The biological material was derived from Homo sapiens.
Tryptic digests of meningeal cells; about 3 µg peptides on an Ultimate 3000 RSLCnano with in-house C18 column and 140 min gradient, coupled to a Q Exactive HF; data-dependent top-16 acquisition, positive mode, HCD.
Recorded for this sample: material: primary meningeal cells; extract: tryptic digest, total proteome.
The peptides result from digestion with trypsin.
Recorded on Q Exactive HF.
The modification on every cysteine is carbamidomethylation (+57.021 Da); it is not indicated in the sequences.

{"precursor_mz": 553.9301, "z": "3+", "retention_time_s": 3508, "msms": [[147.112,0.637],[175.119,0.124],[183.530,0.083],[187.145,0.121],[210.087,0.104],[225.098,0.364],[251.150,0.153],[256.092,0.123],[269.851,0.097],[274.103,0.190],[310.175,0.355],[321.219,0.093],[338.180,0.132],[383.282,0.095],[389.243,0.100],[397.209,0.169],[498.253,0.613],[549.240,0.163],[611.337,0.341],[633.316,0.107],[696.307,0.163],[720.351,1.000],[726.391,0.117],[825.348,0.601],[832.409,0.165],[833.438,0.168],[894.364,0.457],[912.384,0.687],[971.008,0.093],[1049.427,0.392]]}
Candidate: YNRDFESHITSYK [99%]
Modified residues: none | Calculated monoisotopic mass: 1658.7689 Da | Error: -0.2 ppm | Explained intensity: 60% | Cleavages seen: 9 of 12 | Residues the ladder does not order: Y1-D4
Peak labels: 147.11 y1+, 225.10 internal-SH, 251.15 internal-HI, 310.18 y2+, 338.18 internal-SHI, 397.21 y3+, 498.25 y4+, 549.24 b4+, 611.34 y5+, 696.31 b5+, 825.35 b6+, 894.36 b7-H2O+, 912.38 b7+